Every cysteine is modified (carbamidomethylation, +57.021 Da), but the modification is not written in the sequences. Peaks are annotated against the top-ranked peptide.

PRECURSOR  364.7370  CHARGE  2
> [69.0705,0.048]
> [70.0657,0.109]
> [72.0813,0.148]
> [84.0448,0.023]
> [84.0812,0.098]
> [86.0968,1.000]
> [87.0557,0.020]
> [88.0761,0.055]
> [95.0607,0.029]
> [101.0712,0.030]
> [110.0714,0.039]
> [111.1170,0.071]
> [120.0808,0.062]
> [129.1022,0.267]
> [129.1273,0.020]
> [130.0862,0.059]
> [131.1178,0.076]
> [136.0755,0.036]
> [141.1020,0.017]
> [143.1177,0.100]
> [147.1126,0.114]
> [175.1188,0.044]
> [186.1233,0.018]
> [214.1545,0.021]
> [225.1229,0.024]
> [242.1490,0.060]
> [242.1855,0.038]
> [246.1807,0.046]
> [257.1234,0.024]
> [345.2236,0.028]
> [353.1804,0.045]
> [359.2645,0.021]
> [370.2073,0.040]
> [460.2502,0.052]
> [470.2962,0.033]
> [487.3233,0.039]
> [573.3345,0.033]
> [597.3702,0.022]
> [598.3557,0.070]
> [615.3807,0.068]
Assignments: no assignments
What it could be: no reliable match
Neutral mass: 727.459 Da

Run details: The sample: material: liver. Protease for the digest: trypsin. Ion dissociation was performed by HCD.